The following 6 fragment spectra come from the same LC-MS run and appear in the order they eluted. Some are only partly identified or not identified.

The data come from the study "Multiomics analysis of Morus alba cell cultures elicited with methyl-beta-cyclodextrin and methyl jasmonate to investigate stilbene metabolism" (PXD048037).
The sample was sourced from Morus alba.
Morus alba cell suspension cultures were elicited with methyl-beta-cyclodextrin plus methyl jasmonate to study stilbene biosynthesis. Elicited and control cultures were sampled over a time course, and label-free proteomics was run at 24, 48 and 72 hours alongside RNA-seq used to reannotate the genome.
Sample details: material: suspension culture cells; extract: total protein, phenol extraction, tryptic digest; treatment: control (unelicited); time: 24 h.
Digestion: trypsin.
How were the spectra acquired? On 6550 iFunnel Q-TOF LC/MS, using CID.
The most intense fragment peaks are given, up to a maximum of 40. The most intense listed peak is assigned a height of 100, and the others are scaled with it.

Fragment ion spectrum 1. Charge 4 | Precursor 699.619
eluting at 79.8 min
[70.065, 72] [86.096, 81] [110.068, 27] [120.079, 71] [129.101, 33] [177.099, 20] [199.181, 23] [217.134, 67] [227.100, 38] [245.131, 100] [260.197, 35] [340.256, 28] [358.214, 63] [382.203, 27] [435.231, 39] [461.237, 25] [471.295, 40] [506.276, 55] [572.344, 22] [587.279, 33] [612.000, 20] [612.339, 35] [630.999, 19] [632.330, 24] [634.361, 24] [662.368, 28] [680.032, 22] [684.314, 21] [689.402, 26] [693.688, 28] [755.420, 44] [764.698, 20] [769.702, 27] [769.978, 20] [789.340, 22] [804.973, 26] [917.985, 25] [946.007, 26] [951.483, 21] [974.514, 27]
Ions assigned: 70.065: P immonium, 86.096: L/I immonium, 110.068: H immonium, 217.134: a2, 227.100: int PE, 245.131: b2, 358.214: b3, 382.203: y7 2+, 435.231: y3, 461.237: y9 2+, 471.295: b4, 506.276: y4, 662.368: y6, 974.514: y10-H2O
First choice: IMLLPEDNPNATHIMIATGTGVAPYR
Assignment confidence: probable
Modified residues: none
Matched intensity: 49%
Bonds covered: 8 of 25
Protein match: Ferredoxin--NADP reductase, chloroplastic (L484_026009, W9R7S9)
Protein positions: 233-258
Stretches of unproven order: I1-M2, P5-A17, T18-G19, G21-V22, P24-R26

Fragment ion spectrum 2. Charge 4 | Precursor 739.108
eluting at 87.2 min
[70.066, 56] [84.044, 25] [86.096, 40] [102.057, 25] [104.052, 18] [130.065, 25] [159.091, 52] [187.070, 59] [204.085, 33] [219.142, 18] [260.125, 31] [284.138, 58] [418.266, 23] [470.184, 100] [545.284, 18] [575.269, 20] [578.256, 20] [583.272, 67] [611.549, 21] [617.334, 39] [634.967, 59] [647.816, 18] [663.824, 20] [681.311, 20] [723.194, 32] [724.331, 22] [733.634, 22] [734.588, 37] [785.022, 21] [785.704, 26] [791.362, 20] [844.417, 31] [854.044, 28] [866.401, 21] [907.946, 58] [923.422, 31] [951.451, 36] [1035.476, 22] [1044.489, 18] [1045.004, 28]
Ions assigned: 70.066: P immonium, 84.044: E-H2O immonium, 86.096: L/I immonium, 159.091: W immonium, 187.070: int GE, 284.138: int PW, 470.184: b4, 583.272: b5, 734.588: precursor-H2O 4+, 866.401: b7, 907.946: y17 2+, 923.422: b8, 951.451: y18 2+, 1035.476: y20-H2O 2+, 1044.489: y20 2+
First choice: NPEEIPWGESGADFVVESTGVFTDKDK
Assignment confidence: possible

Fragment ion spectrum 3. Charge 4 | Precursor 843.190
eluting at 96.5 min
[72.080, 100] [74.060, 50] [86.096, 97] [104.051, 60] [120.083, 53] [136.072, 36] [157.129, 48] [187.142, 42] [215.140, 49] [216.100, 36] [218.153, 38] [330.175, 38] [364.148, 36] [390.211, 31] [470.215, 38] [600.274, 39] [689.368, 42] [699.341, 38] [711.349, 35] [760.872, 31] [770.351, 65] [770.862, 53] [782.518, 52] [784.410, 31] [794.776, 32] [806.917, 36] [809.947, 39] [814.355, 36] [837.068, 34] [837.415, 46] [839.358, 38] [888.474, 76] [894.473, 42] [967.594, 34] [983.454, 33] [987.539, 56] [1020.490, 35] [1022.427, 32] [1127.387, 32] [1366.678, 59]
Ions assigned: 72.080: V immonium, 74.060: y1 2+, 86.096: L/I immonium, 104.051: M immonium, 120.083: F immonium, 216.100: int GGT, 218.153: y2, 782.518: y8, 784.410: y19-H2O 2+, 806.917: b15 2+, 967.594: y11, 1366.678: b13
First choice: ALIEEALHGSDMVFVTAGMGGGTGTGGAPIIAGIAK
Assignment confidence: possible

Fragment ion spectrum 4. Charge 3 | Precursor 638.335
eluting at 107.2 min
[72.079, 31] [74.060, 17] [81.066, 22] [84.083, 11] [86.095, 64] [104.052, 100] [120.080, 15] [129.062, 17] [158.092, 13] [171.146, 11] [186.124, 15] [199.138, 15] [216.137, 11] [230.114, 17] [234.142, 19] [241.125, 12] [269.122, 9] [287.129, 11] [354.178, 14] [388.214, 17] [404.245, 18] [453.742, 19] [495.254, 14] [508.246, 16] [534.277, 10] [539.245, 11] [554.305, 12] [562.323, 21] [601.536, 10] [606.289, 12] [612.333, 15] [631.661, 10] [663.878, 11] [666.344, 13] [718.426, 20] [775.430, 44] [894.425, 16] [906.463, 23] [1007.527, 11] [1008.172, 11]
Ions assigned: 72.079: V immonium, 74.060: y1 2+, 86.095: L/I immonium, 104.052: M immonium, 120.080: F immonium, 216.137: y2-H2O, 230.114: b3, 234.142: y2, 269.122: b4-H2O, 388.214: y9 2+, 404.245: y4, 453.742: y10 2+, 562.323: y6, 775.430: y9, 894.425: b9, 906.463: y10, 1007.527: b10
First choice: GATGFVVDFLMGGVSAAVSK
Assignment confidence: probable
Modified residues: none
Matched intensity: 60%
Bonds covered: 8 of 19
Protein match: ADP/ATP translocase (L484_010327, W9QNM9)
Protein positions: 68-87
Stretches of unproven order: G1-T3, G4-F9, G12-V14, S15-A16, A17-V18

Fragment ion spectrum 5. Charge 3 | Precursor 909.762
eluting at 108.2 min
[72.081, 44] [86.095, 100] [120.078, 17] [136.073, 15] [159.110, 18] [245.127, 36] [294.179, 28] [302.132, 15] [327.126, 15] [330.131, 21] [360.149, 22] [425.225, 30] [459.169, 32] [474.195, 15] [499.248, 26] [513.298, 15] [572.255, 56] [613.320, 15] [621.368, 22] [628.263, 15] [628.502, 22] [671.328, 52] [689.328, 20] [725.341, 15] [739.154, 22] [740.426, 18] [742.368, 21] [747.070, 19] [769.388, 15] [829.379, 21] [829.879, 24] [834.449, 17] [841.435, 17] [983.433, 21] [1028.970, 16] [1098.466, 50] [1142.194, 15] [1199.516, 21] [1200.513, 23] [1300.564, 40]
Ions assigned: 72.081: V immonium, 86.095: L/I immonium, 136.073: Y immonium, 245.127: int PF, 294.179: y2, 302.132: a3, 330.131: b3, 425.225: y3, 459.169: b4, 572.255: b5, 671.328: b6, 689.328: y5, 742.368: b7, 829.379: y13 2+, 829.879: y13 2+ M+1, 841.435: b8, 983.433: y7, 1028.970: y17 2+, 1098.466: y8, 1199.516: y9, 1200.513: y9 M+1, 1300.564: y10
First choice: DDVELVAVNDPFITTDYMTYMFK
Assignment confidence: confident
Modified residues: none
Matched intensity: 69%
Bonds covered: 14 of 22
Protein match: Glyceraldehyde-3-phosphate dehydrogenase (L484_006912, W9SF99)
Protein positions: 38-60
Stretches of unproven order: D1-V3, N9-D10, P11-I13, Y17-M18, T19-Y20, F22-K23

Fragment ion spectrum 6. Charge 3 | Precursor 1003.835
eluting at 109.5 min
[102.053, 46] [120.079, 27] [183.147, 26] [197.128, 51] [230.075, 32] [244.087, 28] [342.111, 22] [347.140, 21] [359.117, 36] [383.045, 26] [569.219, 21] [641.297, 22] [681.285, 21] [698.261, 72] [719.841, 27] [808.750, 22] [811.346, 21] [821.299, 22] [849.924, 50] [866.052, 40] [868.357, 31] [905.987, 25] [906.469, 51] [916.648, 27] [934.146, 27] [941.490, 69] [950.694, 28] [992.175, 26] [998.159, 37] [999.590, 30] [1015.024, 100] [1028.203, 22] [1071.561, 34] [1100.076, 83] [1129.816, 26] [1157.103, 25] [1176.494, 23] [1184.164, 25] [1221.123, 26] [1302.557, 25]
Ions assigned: 120.079: F immonium, 359.117: int EDN, 569.219: b5, 698.261: b6, 811.346: b7, 868.357: b8, 941.490: y16 2+, 998.159: precursor-NH3 3+, 1015.024: y17 2+, 1071.561: y18 2+, 1100.076: y19 2+, 1221.123: y21 2+
First choice: (-17.03)-QVEDNELGLFAIFDGHLSHEIPNYLR
Assignment confidence: possible